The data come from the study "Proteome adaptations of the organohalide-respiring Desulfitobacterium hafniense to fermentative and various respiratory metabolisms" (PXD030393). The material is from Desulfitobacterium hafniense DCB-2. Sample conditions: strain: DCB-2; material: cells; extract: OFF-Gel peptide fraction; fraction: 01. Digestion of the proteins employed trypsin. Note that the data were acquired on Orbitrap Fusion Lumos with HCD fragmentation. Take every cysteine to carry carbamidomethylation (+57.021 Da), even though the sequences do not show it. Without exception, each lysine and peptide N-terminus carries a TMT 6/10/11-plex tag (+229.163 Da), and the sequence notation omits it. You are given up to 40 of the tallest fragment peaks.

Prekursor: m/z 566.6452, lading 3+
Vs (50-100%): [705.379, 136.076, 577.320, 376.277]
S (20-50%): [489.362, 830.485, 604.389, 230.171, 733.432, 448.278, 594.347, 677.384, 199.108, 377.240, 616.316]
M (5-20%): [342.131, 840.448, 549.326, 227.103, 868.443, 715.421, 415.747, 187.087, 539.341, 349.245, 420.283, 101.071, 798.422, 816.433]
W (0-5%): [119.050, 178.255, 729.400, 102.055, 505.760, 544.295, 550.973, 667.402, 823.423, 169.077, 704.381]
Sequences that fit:
#1 FAEQYPEDLK (0.99)
Modified residues: only the fixed ones
Elemental formula: C73[13C]8H122N14[15N]2O23
Monoisotopic mass: 1696.9078 Da
Precursor error: +3.5 ppm
Explained intensity: 87%
Protein match: Polyribonucleotide nucleotidyltransferase (pnp, B8FR00)
Protein positions: 287-296
Peptide ends: one end was not made by the enzyme
Order not fixed by the main ion series: none
Fragment assignments:
imm. Q	101.071
imm. E	102.055
imm. Y	136.076
int(PE-CO)	199.108
int(PE)	227.103
intact tag	230.171
int(PED)	342.131
a1	349.245
y1	376.277
b1	377.240
y5++	415.747
a2	420.283
b2	448.278
y2	489.362
a3	549.326
b3	577.320
y3	604.389
a4	677.384
b4	705.379
y4-H2O	715.421
y4	733.432
y5	830.485
a5	840.448
b5	868.443